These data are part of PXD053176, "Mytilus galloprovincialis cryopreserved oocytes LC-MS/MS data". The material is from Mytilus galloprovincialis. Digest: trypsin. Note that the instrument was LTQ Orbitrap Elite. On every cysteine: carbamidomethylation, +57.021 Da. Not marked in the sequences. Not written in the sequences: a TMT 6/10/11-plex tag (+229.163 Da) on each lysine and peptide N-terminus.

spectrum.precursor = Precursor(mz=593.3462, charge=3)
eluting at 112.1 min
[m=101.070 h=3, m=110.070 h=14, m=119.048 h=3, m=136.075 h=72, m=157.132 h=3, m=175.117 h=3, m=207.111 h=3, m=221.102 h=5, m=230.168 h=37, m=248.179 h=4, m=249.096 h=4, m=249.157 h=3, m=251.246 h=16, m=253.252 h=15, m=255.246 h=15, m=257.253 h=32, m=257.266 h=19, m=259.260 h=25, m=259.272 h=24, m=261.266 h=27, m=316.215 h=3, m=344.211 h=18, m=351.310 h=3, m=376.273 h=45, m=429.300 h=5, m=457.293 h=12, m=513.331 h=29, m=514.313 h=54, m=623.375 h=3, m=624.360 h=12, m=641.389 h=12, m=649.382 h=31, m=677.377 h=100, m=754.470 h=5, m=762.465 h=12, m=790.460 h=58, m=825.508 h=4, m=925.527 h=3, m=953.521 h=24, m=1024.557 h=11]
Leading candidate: NIGYIYAIQHK - 0.99
Modifications: only the fixed ones
Error: -7.0 ppm
Share of listed intensity explained: 74%
Bond coverage: 10 of 10
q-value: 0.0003
Residues the ladder does not order: none
Fragment matches:
[m=101.070 h=3 [imm(Q)], m=110.070 h=14 [imm(H)], m=119.048 h=3 [?], m=136.075 h=72 [imm(Y)], m=157.132 h=3 [?], m=175.117 h=3 [?], m=207.111 h=3 [?], m=221.102 h=5 [?], m=230.168 h=37 [whole tag], m=248.179 h=4 [?], m=249.096 h=4 [?], m=249.157 h=3 [?], m=251.246 h=16 [?], m=253.252 h=15 [?], m=255.246 h=15 [?], m=257.253 h=32 [?], m=257.266 h=19 [?], m=259.260 h=25 [?], m=259.272 h=24 [?], m=261.266 h=27 [?], m=316.215 h=3 [a1], m=344.211 h=18 [b1], m=351.310 h=3 [?], m=376.273 h=45 [y1], m=429.300 h=5 [a2], m=457.293 h=12 [b2], m=513.331 h=29 [y2], m=514.313 h=54 [b3], m=623.375 h=3 [y3-H2O], m=624.360 h=12 [y3-NH3], m=641.389 h=12 [y3], m=649.382 h=31 [a4], m=677.377 h=100 [b4], m=754.470 h=5 [y4], m=762.465 h=12 [a5], m=790.460 h=58 [b5], m=825.508 h=4 [y5], m=925.527 h=3 [a6], m=953.521 h=24 [b6], m=1024.557 h=11 [b7]]